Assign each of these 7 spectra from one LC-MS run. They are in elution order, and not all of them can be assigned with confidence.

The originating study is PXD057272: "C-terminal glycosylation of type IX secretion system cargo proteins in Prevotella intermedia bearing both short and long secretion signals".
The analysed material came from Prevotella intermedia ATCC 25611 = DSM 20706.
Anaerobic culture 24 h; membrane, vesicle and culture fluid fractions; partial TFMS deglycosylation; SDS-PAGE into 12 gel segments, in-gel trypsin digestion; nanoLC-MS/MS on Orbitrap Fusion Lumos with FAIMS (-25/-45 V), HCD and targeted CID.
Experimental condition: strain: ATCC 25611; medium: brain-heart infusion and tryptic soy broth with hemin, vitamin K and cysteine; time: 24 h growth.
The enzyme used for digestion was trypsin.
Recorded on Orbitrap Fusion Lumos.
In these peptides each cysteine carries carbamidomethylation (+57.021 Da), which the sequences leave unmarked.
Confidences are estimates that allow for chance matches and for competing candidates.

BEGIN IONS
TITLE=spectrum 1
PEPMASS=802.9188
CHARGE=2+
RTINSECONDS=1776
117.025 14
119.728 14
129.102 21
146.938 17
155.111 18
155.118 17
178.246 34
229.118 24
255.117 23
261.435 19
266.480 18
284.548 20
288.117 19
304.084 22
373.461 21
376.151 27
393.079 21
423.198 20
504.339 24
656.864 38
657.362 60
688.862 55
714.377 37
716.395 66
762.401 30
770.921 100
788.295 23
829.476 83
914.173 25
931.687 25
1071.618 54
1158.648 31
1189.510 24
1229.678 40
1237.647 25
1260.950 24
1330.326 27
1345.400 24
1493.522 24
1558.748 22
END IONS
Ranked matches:
1. IDM(ox)ASNKIE(me)VEVAR, 0.20
2. IDM(ox)ASNKIEVE(me)VAR, 0.20
Annotated peaks (first sequence): 716.40: y(6), 829.48: y(7), 1071.62: y(9), 1158.65: y(10), 1229.68: y(11), 688.86: y(12)++, 229.12: b(2), 376.15: b(3), 656.86: y(12)-CH4SO++, 770.92: parent-CH4SO++, 657.36: y(12)-CH4SO++ isotope

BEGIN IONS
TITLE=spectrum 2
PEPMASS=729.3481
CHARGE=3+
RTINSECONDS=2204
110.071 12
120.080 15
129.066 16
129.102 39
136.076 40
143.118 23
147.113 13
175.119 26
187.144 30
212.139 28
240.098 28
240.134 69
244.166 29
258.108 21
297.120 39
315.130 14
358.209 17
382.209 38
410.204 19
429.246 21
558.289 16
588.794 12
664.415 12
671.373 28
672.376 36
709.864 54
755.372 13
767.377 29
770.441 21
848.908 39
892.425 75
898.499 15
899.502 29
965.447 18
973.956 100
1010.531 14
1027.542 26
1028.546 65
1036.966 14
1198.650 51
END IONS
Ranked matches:
1. (+26)-VNYSYDNKYFGEVSYRR, 0.35
Annotated peaks: 175.12: y(1), 588.79: y(9)++, 709.86: y(11)++, 767.38: y(12)++, 848.91: y(13)++, 892.43: y(14)++, 973.96: y(15)++, 240.13: b(2), 965.45: y(15)-NH3++, 212.14: a(2), 120.08: immonium F, 136.08: immonium Y

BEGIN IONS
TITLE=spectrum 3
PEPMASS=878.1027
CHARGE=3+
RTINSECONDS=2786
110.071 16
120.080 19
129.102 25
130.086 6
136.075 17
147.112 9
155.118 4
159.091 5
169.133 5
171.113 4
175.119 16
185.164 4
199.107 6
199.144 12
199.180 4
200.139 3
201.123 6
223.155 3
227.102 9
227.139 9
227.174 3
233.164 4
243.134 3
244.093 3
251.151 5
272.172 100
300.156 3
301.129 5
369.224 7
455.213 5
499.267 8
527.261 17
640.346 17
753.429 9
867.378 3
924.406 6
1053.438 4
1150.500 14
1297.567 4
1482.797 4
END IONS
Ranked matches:
1. (+26)-SLYHIIKPEIDFPEGTSEYDPR, 0.85
Intensity explained: 78% | Order taken from the database: S1-L2, Y3-H4, K7-D11, T16-D20
Annotated peaks: 175.12: y(1), 272.17: y(2), 867.38: y(7), 924.41: y(8), 1053.44: y(9), 1150.50: y(10), 1297.57: y(11), 227.14: b(2), 527.26: b(4), 640.35: b(5), 753.43: b(6), 1482.80: b(12), 199.14: a(2), 499.27: a(4), 199.11: int(PE-CO), 199.18: int(II-CO), 223.16: int(HI-CO), 227.10: int(PE), 227.17: int(II), 243.13: int(EI), 251.15: int(HI), 301.13: int(YH), 455.21: int(PEID), 110.07: immonium H, 120.08: immonium F, 136.08: immonium Y

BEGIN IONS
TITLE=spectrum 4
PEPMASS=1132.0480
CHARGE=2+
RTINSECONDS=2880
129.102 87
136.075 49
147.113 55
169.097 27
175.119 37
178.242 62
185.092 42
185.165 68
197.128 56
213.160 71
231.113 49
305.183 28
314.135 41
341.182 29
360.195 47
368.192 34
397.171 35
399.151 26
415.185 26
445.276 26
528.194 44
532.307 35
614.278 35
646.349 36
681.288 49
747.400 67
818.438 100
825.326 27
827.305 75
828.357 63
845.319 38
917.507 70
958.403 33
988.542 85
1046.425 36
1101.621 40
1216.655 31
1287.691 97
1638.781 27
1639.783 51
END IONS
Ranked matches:
1. (ac)-SGETEDTTIADIAVATNSGQIK, 0.50
Annotated peaks: 147.11: y(1), 445.28: y(4), 532.31: y(5), 646.35: y(6), 747.40: y(7), 818.44: y(8), 917.51: y(9), 988.54: y(10), 1101.62: y(11), 1216.66: y(12), 1287.69: y(13), 129.10: y(1)-H2O, 399.15: b(4)-H2O, 528.19: b(5)-H2O, 845.32: b(8)-H2O, 958.40: b(9)-H2O

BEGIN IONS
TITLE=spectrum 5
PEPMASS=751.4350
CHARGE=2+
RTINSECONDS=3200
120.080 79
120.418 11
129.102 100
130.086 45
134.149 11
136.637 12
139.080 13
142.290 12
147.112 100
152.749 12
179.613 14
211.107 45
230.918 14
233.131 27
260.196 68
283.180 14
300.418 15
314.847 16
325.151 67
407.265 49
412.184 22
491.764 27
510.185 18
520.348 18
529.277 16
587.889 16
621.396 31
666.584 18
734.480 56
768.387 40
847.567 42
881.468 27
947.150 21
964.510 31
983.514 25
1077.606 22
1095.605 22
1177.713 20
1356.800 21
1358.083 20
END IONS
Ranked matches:
1. IN(-nh3)NSDKIITLFIK, 0.70
Annotated peaks: 147.11: y(1), 260.20: y(2), 407.27: y(3), 520.35: y(4), 621.40: y(5), 734.48: y(6), 847.57: y(7), 1177.71: y(10), 211.11: b(2), 325.15: b(3), 412.18: b(4), 768.39: b(7), 881.47: b(8), 491.76: b(9)++, 1095.61: b(10), 129.10: y(1)-H2O, 130.09: y(1)-NH3, 510.19: b(5)-NH3, 964.51: b(9)-H2O, 120.08: immonium F

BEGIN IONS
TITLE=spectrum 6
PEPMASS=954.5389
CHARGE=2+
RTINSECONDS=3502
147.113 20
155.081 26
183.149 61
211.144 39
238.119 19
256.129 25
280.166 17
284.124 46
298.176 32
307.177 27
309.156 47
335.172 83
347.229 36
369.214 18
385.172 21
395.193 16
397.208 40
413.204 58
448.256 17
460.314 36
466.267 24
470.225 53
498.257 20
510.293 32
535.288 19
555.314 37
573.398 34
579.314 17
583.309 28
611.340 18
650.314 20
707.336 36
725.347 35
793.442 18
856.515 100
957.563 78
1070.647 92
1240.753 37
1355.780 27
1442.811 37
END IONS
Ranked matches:
1. (+26)-AGTPLSDGIITPADILSIK, 0.85
Intensity explained: 86% | From protein: DNA-directed RNA polymerase subunit beta' (rpoC, A0A2G9IHY2) | Order taken from the database: A1-G2, P4-L5, P12-D14, S17-I18
Annotated peaks: 147.11: y(1), 347.23: y(3), 460.31: y(4), 573.40: y(5), 856.52: y(8), 957.56: y(9), 1070.65: y(10), 1240.75: y(12), 1355.78: y(13), 1442.81: y(14), 155.08: b(2), 256.13: b(3), 466.27: b(5), 725.35: b(8), 238.12: b(3)-H2O, 335.17: b(4)-H2O, 448.26: b(5)-H2O, 535.29: b(6)-H2O, 650.31: b(7)-H2O, 707.34: b(8)-H2O, 183.15: int(PL-CO), 211.14: int(PL), 280.17: int(PLS-H2O), 284.12: int(PAD), 298.18: int(PLS), 369.21: int(GTPL), 385.17: int(TPAD), 397.21: int(PADI), 413.20: int(PLSD), 470.23: int(PLSDG), 510.29: int(PADIL), 583.31: int(PLSDGI)

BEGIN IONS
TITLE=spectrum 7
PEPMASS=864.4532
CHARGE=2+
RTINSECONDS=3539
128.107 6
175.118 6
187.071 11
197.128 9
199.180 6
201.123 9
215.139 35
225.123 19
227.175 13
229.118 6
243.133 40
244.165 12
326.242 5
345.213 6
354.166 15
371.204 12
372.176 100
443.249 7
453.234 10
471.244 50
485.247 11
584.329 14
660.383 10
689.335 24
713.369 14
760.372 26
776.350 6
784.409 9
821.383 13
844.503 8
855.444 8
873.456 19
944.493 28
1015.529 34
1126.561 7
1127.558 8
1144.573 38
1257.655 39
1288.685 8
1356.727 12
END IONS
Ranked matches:
1. (ac)-SLEVIEAALAGFNHSK, 0.90
Intensity explained: 83% | From protein: Small ribosomal subunit protein uS4 (rpsD, A0A0H5BM77) | Order taken from the database: S1-L2, G11-F12, H14-K16
Annotated peaks: 371.20: y(3), 485.25: y(4), 689.34: y(6), 760.37: y(7), 873.46: y(8), 944.49: y(9), 1015.53: y(10), 1144.57: y(11), 1257.66: y(12), 1356.73: y(13), 243.13: b(2), 372.18: b(3), 471.24: b(4), 584.33: b(5), 713.37: b(6), 784.41: b(7), 855.44: b(8), 1126.56: y(11)-H2O, 225.12: b(2)-H2O, 354.17: b(3)-H2O, 453.23: b(4)-H2O, 215.14: a(2), 443.25: a(4), 201.12: int(EV-CO), 229.12: int(EV), 1127.56: y(11)-H2O isotope